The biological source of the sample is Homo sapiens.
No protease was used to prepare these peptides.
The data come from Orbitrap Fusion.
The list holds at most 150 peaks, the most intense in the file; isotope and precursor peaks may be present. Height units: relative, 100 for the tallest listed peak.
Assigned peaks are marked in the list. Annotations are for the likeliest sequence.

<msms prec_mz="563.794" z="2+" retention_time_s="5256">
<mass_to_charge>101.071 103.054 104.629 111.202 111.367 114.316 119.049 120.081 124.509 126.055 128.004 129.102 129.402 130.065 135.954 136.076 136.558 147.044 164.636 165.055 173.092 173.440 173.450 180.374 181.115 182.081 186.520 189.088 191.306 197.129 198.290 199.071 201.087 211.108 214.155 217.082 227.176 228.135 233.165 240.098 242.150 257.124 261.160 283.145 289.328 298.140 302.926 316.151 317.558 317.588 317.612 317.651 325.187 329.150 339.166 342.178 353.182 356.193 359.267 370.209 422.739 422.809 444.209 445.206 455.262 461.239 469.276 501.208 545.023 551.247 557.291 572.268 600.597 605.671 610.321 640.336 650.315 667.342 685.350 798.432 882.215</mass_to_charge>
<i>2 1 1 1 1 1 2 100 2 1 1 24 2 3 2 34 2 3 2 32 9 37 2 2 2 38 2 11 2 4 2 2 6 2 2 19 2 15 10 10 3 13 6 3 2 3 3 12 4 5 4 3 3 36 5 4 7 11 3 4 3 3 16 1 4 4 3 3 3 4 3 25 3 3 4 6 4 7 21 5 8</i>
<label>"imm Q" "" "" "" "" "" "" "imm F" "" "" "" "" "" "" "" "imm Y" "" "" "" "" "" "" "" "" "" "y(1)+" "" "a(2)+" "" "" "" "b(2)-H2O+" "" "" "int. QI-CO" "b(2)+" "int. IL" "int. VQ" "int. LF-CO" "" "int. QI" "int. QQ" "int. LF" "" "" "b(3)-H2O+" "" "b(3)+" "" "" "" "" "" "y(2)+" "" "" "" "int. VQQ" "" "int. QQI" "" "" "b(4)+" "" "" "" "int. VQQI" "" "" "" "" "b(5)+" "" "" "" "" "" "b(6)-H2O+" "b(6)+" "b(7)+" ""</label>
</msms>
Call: SEVQQILFY
Reliability: 0.99
Modified residues: none; Monoisotopic mass: 1125.5706 Da; Intensity explained: 60%; Bond coverage: 7 of 8; Observed mass: 1125.573 Da; Order not fixed by the main ion series: S1-E2